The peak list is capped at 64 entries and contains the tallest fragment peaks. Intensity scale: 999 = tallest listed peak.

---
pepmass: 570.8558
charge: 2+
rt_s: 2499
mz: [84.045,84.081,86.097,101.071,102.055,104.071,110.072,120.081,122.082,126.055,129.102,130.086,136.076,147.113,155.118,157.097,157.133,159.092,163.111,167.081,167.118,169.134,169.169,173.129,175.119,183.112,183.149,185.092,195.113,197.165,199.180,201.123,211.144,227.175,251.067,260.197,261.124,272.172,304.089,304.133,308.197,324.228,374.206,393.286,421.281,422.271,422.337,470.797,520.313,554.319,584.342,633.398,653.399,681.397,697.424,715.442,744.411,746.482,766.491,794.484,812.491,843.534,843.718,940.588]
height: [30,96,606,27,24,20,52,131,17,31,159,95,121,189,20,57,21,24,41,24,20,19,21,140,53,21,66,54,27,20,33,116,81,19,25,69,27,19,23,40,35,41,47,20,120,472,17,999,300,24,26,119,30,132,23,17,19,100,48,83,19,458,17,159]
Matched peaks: y1 at 147.113, y2 at 260.197, y4 at 520.313, y5 at 633.398, y6 at 746.482, y7 at 843.534, y7++ at 422.271, y8 at 940.588, y8++ at 470.797, b2 at 201.123, y1-H2O at 129.102, y1-NH3 at 130.086, b2-H2O at 183.112, a2 at 173.129, int SP-CO at 157.097, int SP-H2O at 167.081, int PP-CO at 167.118, int PL-CO at 183.149, int SP at 185.092, int PP at 195.113, int LL-CO at 199.180, int PL at 211.144, int LL at 227.175, int PY at 261.124, int PPL at 308.197, int PLL at 324.228, int LPY at 374.206, int PPLL at 421.281, int PLLPY at 584.342, int PPLLPY at 681.397, int PLLPYL at 697.424, imm. K-NH3 at 84.081, imm. L/I at 86.097, imm. Y at 136.076
Proposed sequence: LSPPLLPYLK [0.99]
PTMs: none; Chemical formula: C57H93N11O13; Backbone bonds with an ion: 7 of 9; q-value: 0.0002; Observed mass: 1139.697 Da; Order not fixed by the main ion series: L1-S2, P7-Y8

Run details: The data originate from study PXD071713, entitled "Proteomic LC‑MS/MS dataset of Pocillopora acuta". The origin of the sample is Pocillopora acuta. Conditions of this sample: material: whole larvae (pool of 10); time: stage 4 settler. The digesting enzyme was trypsin. Acquisition details: instrument Q Exactive HF, fragmentation HCD.